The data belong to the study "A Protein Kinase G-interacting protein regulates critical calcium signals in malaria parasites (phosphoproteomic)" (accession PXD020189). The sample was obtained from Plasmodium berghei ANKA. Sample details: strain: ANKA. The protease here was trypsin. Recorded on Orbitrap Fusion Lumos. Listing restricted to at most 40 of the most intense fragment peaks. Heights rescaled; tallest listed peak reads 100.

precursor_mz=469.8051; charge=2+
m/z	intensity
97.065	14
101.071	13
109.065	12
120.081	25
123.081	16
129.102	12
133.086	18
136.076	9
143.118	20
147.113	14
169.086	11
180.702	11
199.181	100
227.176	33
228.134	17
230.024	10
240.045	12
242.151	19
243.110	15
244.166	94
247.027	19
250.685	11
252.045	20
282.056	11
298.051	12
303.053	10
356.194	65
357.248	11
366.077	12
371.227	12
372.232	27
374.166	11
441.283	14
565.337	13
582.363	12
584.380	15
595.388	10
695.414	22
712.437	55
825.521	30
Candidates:
1. IIQNILPK	more likely than not
2. ILQNIIPK	less likely
These differ only by I and L, which have the same mass.
Measured neutral mass: 937.596 Da
Identified fragments, taking the likeliest candidate:
mz,ion
101.071,imm. Q
129.102,y1-H2O
147.113,y1
199.181,a2
227.176,b2
228.134,internal NI
242.151,internal IQ
243.110,internal QN
244.166,y2
356.194,internal IQN
357.248,y3
565.337,b5-NH3
582.363,b5
584.380,y5
695.414,y6-NH3
712.437,y6
825.521,y7